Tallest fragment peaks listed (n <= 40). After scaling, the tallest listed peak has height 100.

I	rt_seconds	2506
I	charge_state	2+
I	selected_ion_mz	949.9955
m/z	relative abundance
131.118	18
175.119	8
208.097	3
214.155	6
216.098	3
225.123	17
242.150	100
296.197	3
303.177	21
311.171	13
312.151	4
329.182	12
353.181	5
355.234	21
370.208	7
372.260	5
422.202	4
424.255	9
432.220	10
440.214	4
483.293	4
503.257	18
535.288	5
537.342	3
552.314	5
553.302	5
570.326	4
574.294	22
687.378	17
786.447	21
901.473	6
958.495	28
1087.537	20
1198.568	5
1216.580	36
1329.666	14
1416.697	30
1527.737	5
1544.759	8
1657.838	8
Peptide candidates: {"LQLQSIEEGDVLAAEQR": 0.99}
PTMs: none
Calculated monoisotopic mass: 1897.9745 Da
Precursor mass error: +1.0 ppm
Matched intensity: 88%
Backbone bonds with an ion: 15 of 16
Annotation: y1 at 175.119 | a2 at 214.155 | internal QS at 216.098 | b2-NH3 at 225.123 | b2 at 242.150 | y2 at 303.177 | internal LQS-H2O at 311.171 | internal LQS at 329.182 | b3 at 355.234 | internal QLQ at 370.208 | y3 at 432.220 | b4 at 483.293 | y4 at 503.257 | b5-H2O at 552.314 | b5-NH3 at 553.302 | b5 at 570.326 | y5 at 574.294 | y6 at 687.378 | y7 at 786.447 | y8 at 901.473 | y9 at 958.495 | y10 at 1087.537 | y11-H2O at 1198.568 | y11 at 1216.580 | y12 at 1329.666 | y13 at 1416.697 | y14-NH3 at 1527.737 | y14 at 1544.759 | y15 at 1657.838

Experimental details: Conditions of this sample: run type: standard. Acquired with HCD fragmentation. These are synthetic peptides, not a digest.